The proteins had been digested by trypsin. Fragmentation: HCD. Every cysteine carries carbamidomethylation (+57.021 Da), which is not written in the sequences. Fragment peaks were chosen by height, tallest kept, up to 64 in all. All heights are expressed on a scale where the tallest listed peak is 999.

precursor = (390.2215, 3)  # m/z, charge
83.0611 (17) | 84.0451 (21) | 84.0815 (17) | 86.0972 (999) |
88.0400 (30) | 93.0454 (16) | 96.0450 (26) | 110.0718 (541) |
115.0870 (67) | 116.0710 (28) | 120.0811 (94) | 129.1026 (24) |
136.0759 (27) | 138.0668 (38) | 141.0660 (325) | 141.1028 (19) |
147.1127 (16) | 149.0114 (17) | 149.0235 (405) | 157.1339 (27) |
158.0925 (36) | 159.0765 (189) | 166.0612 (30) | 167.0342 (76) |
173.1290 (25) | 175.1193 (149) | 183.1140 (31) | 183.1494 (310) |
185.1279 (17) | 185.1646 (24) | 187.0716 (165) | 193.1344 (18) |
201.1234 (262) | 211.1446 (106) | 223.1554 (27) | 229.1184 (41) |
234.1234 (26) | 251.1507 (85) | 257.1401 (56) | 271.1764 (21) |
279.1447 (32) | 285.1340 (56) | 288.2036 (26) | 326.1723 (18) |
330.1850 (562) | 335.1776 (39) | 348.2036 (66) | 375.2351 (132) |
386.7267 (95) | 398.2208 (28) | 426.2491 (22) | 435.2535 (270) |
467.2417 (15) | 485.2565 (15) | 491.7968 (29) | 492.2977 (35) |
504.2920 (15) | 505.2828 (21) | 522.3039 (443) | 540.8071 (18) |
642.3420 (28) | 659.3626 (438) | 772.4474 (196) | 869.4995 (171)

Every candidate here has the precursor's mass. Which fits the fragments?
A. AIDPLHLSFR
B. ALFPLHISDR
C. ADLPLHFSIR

C = ADLPLHFSIR. Match counts for b and y ions: 9 for A, 2 for B and 12 for C.

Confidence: confident
Interpreted peaks: 86.0972: imm(L/I); 330.1850: y5²⁺; 110.0718: imm(H); 522.3039: y4; 659.3626: y5; 183.1494: int LP-CO; 435.2535: y7²⁺; 201.1234: int SI; 772.4474: y6; 159.0765: a2; 869.4995: y7; 187.0716: b2; 175.1193: y1; 375.2351: y3; 211.1446: int LP; 386.7267: y6²⁺; 120.0811: imm(F); 251.1507: int LH; 348.2036: int PLH; 285.1340: int HF; 257.1401: int HF-CO; 229.1184: int DL; 158.0925: y1-NH3; 492.2977: y8²⁺ 13C; 183.1140: int SI-H2O; 88.0400: imm(D); 491.7968: y8²⁺; 642.3420: y5-NH3; 398.2208: int LHF; 223.1554: int LH-CO; 288.2036: y2; 173.1290: int SI-CO; 426.2491: y7-H2O²⁺; 505.2828: y4-NH3; 271.1764: y2-NH3; 326.1723: int DLP; 504.2920: y4-H2O